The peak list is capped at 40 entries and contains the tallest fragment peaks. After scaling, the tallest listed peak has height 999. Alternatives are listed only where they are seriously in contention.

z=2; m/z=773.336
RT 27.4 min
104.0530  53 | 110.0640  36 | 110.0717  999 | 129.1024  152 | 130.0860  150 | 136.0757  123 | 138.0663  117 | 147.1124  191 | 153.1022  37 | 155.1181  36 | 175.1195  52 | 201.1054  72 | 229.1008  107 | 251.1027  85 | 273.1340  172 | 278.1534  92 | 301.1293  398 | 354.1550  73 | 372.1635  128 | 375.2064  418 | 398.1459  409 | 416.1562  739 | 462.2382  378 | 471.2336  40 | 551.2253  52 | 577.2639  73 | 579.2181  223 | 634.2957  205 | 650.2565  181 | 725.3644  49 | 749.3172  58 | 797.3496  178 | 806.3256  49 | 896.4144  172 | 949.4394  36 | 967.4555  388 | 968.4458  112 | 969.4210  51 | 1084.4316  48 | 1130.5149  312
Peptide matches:
1. DYHYAVGYDSPMK [near certain]
Molecular formula: C70H96N16O22S; Calculated monoisotopic mass: 1544.6606 Da; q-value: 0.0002; Measured neutral mass: 1544.657 Da; Residues the ladder does not order: D1-Y2, G7-Y8
Matched peaks: 147.1124 y1+; 278.1534 y2+; 375.2064 y3+; 462.2382 y4+; 577.2639 y5+; 797.3496 y7+; 896.4144 y8+; 967.4555 y9+; 1130.5149 y10+; 634.2957 y11++; 416.1562 b3+; 579.2181 b4+; 650.2565 b5+; 749.3172 b6+; 1084.4316 b9+; 129.1024 y1-H2O+; 130.0860 y1-NH3+; 949.4394 y9-H2O+; 398.1459 b3-H2O+; 251.1027 a2+; 551.2253 a4+; 201.1054 internal PM-CO; 229.1008 internal PM; 273.1340 internal YH-CO; 301.1293 internal YH; 372.1635 internal HYA; 471.2336 internal HYAV; 104.0530 Imm-M; 110.0717 Imm-H; 136.0757 Imm-Y

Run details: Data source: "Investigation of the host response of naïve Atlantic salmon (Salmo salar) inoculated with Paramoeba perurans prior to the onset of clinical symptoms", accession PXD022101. Species sampled: Salmo salar. The digesting enzyme was trypsin. Setup: Q Exactive, HCD.